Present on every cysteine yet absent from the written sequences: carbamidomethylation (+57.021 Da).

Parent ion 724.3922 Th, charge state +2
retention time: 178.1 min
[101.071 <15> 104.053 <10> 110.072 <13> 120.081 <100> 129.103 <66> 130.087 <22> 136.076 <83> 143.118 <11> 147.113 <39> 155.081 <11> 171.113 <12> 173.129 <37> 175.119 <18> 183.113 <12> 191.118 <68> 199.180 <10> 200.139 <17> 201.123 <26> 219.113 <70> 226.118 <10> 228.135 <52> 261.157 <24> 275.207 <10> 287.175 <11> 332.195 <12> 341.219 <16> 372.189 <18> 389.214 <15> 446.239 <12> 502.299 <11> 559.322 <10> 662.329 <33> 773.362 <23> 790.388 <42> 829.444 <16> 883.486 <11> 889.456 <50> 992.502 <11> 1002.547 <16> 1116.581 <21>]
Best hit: AFLNLVQCIQNK
Certainty: very high
Molecular formula: C64H106N18O18S; Theoretical neutral mass: 1446.7653 Da; Bonds covered: 10 of 11; Protein match: Annexin A2 (ANXA2, P07355); Position in protein: 255-266; Organism: Homo sapiens; Order not shown by the fragments: A1-F2
Marked peaks:
- 147.11: y(1)+ +K
- 261.16: y(2)+ +N
- 389.21: y(3)+ +Q
- 502.30: y(4)+ +I
- 662.33: y(5)+ +C
- 790.39: y(6)+ +Q
- 889.46: y(7)+ +V
- 1002.55: y(8)+ +L
- 1116.58: y(9)+ +N
- 219.11: b(2)+ +AF
- 332.20: b(3)+ +L
- 446.24: b(4)+ +N
- 559.32: b(5)+ +L
- 129.10: y(1)-H2O+
- 130.09: y(1)-NH3+
- 372.19: y(3)-NH3+
- 773.36: y(6)-NH3+
- 191.12: a(2)+
- 200.14: internal LN-CO
- 228.14: internal LN
- 341.22: internal LNL
- 101.07: Q immonium
- 120.08: F immonium

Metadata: Biological source: Homo sapiens. Experimental condition: material: cell line; strain: HEYA8. Fragmentation = HCD.